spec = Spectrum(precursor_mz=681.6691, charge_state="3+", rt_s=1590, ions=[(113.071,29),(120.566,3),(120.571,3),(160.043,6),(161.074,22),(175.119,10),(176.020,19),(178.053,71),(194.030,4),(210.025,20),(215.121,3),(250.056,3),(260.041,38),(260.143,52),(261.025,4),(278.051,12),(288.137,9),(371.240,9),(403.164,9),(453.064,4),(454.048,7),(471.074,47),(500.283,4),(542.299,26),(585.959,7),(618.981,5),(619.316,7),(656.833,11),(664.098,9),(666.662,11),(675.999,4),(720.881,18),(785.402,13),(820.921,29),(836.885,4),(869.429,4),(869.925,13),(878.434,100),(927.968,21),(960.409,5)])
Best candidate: (+57.02)-MVDAEKNDANIREEPVR (moderate) / M(+57.02)VDAEKNDANIREEPVR (very weak)
Protein match: Condensin complex subunit 1 (dpy-28, Q9U2M1)
Protein positions: 1055-1071
Taxon: Caenorhabditis elegans
Matched peaks (first sequence):
mz,ion
878.43,y15^2+
260.14,a2
820.92,y14^2+
542.30,y9^2+
161.07,a1
927.97,y16^2+
720.88,y12^2+
785.40,y13^2+
869.93,y15-NH3^2+
656.83,y11^2+
175.12,y1
403.16,b3
371.24,y3
288.14,b2
585.96,y15^3+
619.32,y16^3+ isotope
960.41,b8
618.98,y16^3+
676.00,p-NH3^3+
836.89,b14^2+
869.43,y15-H2O^2+
500.28,y4

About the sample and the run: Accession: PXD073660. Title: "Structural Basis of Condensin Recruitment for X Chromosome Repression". The sample was obtained from Caenorhabditis elegans. Sample conditions: treatment: BS3 cross-linking; dose: 0.5 mM BS3; extract: in-gel trypsin digest of cross-linked bands. Protease used: trypsin. The mass spectrometer used for acquisition was Orbitrap Ascend.